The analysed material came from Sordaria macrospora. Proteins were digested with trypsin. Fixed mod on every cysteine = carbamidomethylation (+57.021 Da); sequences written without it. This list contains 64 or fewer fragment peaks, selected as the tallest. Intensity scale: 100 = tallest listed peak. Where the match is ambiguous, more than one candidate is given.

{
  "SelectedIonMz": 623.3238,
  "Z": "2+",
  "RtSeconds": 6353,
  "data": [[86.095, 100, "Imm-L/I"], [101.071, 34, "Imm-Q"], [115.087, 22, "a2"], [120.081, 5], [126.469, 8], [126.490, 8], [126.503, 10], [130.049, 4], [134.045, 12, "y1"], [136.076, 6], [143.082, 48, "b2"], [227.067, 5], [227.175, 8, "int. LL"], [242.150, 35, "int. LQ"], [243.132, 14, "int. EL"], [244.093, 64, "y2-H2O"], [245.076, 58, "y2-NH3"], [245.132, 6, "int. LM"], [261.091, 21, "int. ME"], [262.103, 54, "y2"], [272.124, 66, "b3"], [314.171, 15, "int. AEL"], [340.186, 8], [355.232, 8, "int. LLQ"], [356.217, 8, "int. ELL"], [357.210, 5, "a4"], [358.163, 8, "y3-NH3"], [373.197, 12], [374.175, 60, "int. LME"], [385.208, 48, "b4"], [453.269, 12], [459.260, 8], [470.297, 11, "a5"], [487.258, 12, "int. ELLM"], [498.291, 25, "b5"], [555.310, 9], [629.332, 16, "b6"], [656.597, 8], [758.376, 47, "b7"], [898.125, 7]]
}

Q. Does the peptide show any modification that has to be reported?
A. The answer is no.

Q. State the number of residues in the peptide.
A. Length: 11 residues.

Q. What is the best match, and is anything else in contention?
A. AAELLMELLQD
Certainty: very high, 99%

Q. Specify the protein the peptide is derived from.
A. Maltose/galactoside acetyltransferase domain-containing protein (SMACR_08658, A0A8S8ZKL0), residues 66 to 76.

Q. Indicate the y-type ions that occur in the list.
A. y1 and y2.

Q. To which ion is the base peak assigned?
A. The m/z 86.095 peak is Imm-L/I, meaning the immonium ion of leucine or isoleucine.